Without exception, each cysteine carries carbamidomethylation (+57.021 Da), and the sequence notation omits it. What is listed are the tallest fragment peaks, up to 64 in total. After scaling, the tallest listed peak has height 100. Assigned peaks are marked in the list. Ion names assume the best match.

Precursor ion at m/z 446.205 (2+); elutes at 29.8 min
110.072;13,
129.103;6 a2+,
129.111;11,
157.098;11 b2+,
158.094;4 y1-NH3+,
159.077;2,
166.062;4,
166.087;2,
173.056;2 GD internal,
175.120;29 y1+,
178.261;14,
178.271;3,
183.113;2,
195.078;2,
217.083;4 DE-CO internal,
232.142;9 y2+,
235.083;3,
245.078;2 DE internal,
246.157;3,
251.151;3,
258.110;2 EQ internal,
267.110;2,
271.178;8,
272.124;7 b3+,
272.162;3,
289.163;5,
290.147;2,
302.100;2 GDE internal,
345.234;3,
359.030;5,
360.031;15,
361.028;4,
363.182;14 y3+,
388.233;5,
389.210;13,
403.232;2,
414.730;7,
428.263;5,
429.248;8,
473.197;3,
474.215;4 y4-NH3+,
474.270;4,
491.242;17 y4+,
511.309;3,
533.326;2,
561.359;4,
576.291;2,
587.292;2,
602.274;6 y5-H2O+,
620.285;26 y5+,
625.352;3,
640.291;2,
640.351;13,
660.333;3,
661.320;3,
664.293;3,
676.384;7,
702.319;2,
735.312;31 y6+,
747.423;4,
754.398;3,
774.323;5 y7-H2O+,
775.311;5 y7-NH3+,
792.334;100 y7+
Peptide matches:
1. VGDEQMGR [0.99]
Elemental formula: C34H58N12O14S; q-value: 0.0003; Protein match: Myo-inositol catabolism, sugar kinase protein (iolC, Q2KAI8); Location: 69-76

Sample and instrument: The material is from Rhizobium etli CFN 42. The sample: strain: CFN42; material: bacteroids from root nodules; setting: symbiosis with Phaseolus vulgaris; time: 18 days post-inoculation. Proteolysis was carried out with trypsin. MS instrument: LTQ | fragmentation: HCD.